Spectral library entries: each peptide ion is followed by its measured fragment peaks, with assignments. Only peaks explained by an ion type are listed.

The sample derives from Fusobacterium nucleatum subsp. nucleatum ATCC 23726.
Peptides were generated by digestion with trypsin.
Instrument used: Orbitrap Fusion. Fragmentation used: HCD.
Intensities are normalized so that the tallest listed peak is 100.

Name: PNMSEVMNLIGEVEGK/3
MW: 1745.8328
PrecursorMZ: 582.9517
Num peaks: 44
143.1180 5 IG-CO internal
147.1129 9 y1
171.1130 5 IG internal
184.1082 4 a2
186.1240 6 y2-H2O
187.0716 18 GE internal
200.1396 9 NL-CO internal
201.1237 8 EV-CO internal
204.1345 42 y2
212.1032 32 b2
228.1346 5 NL internal
229.1185 10 EV internal
246.0911 15 NM internal
286.1403 17 GEV internal
300.1559 11 IGE internal
315.1669 33 y3-H2O
316.1508 4 y3-NH3
333.1775 27 y3
341.2192 4 NLI internal
343.1440 20 b3
399.2249 5 IGEV internal
412.1660 5 b4-H2O
415.1832 6 GEVE internal
430.1763 9 b4
432.2459 24 y4
447.1936 4 MSEV internal
531.2237 5 a5
541.2084 13 b5-H2O
542.1956 6 b5-NH3
559.2191 35 b5
561.2889 8 y5
618.3104 100 y6
630.2929 8 a6
640.2770 10 b6-H2O
641.2640 6 b6-NH3
658.2875 41 b6
731.3945 46 y7
771.3174 4 b7-H2O
789.3279 10 b7
844.4785 8 y8
886.3450 9 b8-NH3
903.3708 17 b8
958.5201 6 y9
1016.4548 6 b9
Posterior probability: 99%

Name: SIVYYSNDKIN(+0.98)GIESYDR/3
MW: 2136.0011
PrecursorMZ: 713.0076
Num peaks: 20
173.1288 100 a2
175.1193 28 y1
201.1238 61 b2
235.1446 20 VY-CO internal
244.1299 11 DK internal
263.1398 11 VY internal
282.1819 11 b3-H2O
300.1927 19 b3
317.1099 8 SND internal
480.1742 10 YSND internal
540.2424 19 y4
669.2864 11 y5
756.3562 14 y13^2
837.8855 16 y14^2
839.3915 59 y7
919.4167 12 y15^2
937.3961 8 y8-NH3
954.4183 90 y8
1067.5018 45 y9
1195.5968 11 y10
Posterior probability: 99%

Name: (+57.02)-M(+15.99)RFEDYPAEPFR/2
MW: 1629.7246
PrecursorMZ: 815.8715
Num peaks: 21
136.0757 7 immonium Y
175.1191 15 y1
305.1613 3 y2-NH3
402.2143 13 y3-NH3
419.2407 29 y3
573.2791 3 b4-CH4SO
688.3060 37 b5-CH4SO
713.8437 3 y11^2
716.3735 15 y6
752.3048 9 b5
783.8717 100 precursor-CH4SO^2
851.3695 6 b6-CH4SO
862.4142 2 y7-NH3
879.4371 44 y7
994.4629 6 y8
1019.4583 3 b8-CH4SO
1123.5082 4 y9
1148.5004 15 b9-CH4SO
1212.4998 3 b9
1270.5743 11 y10
1392.6195 2 b11-CH4SO
Posterior probability: 90%

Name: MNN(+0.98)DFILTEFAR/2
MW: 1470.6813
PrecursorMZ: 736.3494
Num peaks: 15
175.1188 50 y1
246.0907 24 b2
345.1040 35 NN(+0.98)D internal
361.1175 19 b3
393.2245 34 y3
459.1186 20 b4-NH3
476.1447 27 b4
492.1711 18 NN(+0.98)DF internal
522.2670 19 y4
623.3149 79 y5
849.4821 100 y7
996.5511 62 y8
1111.5764 39 y9
1226.6031 50 y10
1340.6450 22 y11
Posterior probability: 98%